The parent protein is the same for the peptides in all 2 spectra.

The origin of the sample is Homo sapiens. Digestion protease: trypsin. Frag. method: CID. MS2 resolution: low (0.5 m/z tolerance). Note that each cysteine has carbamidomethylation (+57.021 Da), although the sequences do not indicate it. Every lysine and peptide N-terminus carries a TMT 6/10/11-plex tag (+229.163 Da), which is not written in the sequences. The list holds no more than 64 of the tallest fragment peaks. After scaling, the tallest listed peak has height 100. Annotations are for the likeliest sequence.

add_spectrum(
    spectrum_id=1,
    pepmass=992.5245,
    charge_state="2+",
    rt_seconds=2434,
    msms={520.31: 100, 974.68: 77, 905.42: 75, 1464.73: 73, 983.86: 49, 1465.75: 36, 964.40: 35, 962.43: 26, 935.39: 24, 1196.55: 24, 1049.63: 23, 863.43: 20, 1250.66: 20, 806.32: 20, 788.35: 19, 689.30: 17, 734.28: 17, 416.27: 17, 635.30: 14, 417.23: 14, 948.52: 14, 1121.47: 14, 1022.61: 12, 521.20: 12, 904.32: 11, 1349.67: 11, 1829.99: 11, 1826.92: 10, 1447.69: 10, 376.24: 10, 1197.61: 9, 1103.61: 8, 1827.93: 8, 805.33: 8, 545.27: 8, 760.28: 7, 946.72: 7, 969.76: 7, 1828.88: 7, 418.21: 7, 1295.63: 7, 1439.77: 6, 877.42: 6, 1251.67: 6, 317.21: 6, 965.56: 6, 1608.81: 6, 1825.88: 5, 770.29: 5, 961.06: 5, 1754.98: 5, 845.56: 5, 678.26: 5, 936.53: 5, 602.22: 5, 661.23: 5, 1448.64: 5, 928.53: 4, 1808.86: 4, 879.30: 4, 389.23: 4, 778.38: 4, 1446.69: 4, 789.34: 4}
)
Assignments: 317.21 is b1; 376.24 is y1; 520.31 is y3; 521.20 is y3 13C; 545.27 is b3; 602.22 is b4; 635.30 is y4; 661.23 is a5; 689.30 is b5; 734.28 is y5; 760.28 is a6; 770.29 is b6-18; 788.35 is b6; 789.34 is b6 13C; 845.56 is y6-18; 863.43 is y6; 935.39 is b7; 936.53 is b7 13C; 962.43 is y7; 983.86 is prec-18^2; 1022.61 is b8; 1049.63 is y8; 1103.61 is b9-18; 1121.47 is b9; 1196.55 is y9; 1197.61 is y9 13C; 1250.66 is b10; 1251.67 is b10 13C; 1295.63 is y10; 1349.67 is b11; 1439.77 is y12; 1446.69 is b12-18; 1447.69 is b12-17; 1448.64 is b12-17 13C; 1464.73 is b12; 1465.75 is b12 13C; 1608.81 is b14
Peptide call: SNNGSVFSVEVDGSK
Estimated probability: 0.99
Other candidates: nothing close

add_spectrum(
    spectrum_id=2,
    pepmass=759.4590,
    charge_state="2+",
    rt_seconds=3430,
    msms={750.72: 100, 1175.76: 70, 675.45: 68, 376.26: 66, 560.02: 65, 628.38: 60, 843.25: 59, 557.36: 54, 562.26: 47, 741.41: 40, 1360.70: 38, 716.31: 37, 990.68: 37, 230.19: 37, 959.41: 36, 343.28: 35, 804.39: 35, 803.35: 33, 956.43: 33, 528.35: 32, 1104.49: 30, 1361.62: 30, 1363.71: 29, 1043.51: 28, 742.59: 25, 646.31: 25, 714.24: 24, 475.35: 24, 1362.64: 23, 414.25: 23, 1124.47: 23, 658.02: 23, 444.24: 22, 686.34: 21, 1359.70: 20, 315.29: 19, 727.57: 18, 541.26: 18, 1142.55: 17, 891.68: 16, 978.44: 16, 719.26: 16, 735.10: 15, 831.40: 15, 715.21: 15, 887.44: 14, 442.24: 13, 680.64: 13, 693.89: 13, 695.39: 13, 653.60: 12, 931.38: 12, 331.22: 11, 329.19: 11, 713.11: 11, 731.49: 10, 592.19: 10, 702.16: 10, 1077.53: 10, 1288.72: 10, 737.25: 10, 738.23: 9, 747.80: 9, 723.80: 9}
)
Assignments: 315.29 is a1; 343.28 is b1; 376.26 is y1; 414.25 is b2; 475.35 is y2; 528.35 is b3; 562.26 is y3; 675.45 is y4; 714.24 is b4; 750.72 is prec-18^2; 804.39 is y5; 843.25 is b5; 956.43 is b6; 990.68 is y6; 1043.51 is b7; 1104.49 is y7; 1124.47 is b8-18; 1142.55 is b8; 1175.76 is y8
Peptide call: IANWELSVK
Estimated probability: 0.99
Other candidates: nothing close

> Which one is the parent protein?
Propionyl-CoA carboxylase alpha chain, mitochondrial (PCCA, P05165).

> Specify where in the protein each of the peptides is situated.
IANWELSVK (556-564), SNNGSVFSVEVDGSK (575-589).

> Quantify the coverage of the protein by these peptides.
The sequence coverage is 24 of 728 residues, equal to 3%.